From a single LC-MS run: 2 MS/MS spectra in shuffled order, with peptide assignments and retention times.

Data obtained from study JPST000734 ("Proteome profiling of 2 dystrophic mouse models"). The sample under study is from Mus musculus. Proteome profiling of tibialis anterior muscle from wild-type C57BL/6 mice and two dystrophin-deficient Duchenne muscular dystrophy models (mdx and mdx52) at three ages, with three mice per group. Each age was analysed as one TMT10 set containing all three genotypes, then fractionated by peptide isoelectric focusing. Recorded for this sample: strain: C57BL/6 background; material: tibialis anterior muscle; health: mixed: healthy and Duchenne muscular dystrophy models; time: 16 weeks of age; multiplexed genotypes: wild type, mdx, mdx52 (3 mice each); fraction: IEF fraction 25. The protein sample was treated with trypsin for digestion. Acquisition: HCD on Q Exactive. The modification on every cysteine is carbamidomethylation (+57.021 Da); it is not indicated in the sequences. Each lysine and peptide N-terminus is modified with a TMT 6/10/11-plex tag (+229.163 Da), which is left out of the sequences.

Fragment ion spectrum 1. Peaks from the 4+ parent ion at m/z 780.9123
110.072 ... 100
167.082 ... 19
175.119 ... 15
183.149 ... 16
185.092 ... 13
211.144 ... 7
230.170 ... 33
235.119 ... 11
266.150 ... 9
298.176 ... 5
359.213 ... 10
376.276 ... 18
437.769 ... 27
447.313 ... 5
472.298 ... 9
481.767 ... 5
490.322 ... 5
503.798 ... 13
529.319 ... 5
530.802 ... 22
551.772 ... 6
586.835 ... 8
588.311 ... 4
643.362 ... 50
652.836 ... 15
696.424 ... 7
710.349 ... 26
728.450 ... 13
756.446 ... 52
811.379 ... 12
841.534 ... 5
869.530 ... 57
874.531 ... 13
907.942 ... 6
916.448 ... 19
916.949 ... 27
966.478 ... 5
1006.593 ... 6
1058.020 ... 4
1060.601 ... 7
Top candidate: EIGNLLHPSVPISN(+0.98)DEDADNKVER
Confidence: very high
Annotated peaks:
175.119  y1
874.531  y5
437.769  y5++
1060.601  y7
530.802  y7++
588.311  y8++
652.836  y9++
710.349  y10++
811.379  y12++
916.448  y14++
1058.020  y17++
359.213  b1
472.298  b2
529.319  b3
643.362  b4
756.446  b5
869.530  b6
1006.593  b7
503.798  b7++
907.942  y14-NH3++
586.835  b9-H2O++
728.450  a5
841.534  a6
167.082  internal PS-H2O
183.149  internal PI-CO
185.092  internal PS
211.144  internal PI
235.119  internal HP
298.176  internal PIS
110.072  H immonium
230.170  intact tag
916.949  y14++ iso1
Elution time: 48.0 minutes

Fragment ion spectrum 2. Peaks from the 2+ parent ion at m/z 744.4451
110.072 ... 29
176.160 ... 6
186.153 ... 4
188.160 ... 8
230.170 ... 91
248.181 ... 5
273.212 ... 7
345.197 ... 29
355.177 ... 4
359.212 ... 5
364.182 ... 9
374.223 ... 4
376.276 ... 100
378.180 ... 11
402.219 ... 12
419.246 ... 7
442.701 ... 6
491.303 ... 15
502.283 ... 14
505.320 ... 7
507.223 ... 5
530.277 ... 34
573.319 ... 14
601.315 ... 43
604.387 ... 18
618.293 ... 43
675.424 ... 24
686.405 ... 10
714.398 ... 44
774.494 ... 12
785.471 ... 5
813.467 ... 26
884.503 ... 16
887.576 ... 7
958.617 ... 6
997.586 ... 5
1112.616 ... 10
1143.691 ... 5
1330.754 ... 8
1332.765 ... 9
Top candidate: N(+0.98)GQALVALDK
Confidence: very high
Annotated peaks:
376.276  y1
491.303  y2
604.387  y3
675.424  y4
774.494  y5
887.576  y6
958.617  y7
1143.691  y9
345.197  b1
402.219  b2
530.277  b3
601.315  b4
714.398  b5
813.467  b6
884.503  b7
997.586  b8
1112.616  b9
374.223  a2
502.283  a3
573.319  a4
686.405  a5
785.471  a6
230.170  intact tag
Elution time: 45.8 minutes